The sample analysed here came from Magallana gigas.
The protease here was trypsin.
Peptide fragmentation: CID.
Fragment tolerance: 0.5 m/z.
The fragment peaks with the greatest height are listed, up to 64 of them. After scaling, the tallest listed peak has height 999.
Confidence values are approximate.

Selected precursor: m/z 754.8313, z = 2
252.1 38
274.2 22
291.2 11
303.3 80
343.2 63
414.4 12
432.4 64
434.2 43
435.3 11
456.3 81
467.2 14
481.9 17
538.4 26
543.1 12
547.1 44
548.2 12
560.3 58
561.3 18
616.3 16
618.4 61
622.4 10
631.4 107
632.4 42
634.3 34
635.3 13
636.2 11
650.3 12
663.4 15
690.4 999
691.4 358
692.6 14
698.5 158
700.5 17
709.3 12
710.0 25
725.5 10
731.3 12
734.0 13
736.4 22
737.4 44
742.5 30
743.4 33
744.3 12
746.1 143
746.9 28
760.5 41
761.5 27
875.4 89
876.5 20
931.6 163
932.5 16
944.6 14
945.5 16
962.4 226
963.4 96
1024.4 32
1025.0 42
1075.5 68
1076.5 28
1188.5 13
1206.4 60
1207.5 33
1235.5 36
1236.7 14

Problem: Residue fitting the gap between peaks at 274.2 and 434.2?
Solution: The match is cysteine (C) with carbamidomethylation: gap 160.0, residue mass 160.0.

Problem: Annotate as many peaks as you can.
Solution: 303.3 is y2 +QR; 432.4 is y3 +E; 560.3 is y4 +K; 631.4 is y5 +A; 760.5 is y6 +E; 875.4 is y7 +D; 962.4 is y8 +S; 1075.5 is y9 +L; 538.4 is y9++; 1235.5 is y10 +C(+57.02); 618.4 is y10++; 698.5 is y11++ +C(+57.02); 274.2 is b2 +(+42.01)-AC(+57.02); 434.2 is b3 +C(+57.02); 547.1 is b4 +L; 634.3 is b5 +S; 1206.4 is b10; 742.5 is y6-H2O; 743.4 is y6-NH3; 746.1 is precursor-H2O++; 435.3 is b3 iso1; 548.2 is b4 iso1; 561.3 is y4 iso1; 632.4 is y5 iso1; 635.3 is b5 iso1; 744.3 is y6-NH3 iso1; 876.5 is y7 iso1; 963.4 is y8 iso1; 1076.5 is y9 iso1; 1207.5 is b10 iso1; 1236.7 is y10 iso1

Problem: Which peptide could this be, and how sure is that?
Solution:
* (+42.01)-AC(+57.02)C(+57.02)LSDEAKEQR (confidence 90%)

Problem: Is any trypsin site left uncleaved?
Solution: The number of missed sites is 1: after K9.

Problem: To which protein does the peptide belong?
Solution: Guanine nucleotide-binding protein subunit alpha (CGI_10011708, K1QAV0), residues 2 to 13.

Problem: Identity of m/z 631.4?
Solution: Ion: y5. m/z: 631.4. Corresponds to the last 5 residues (AKEQR), charge 1+.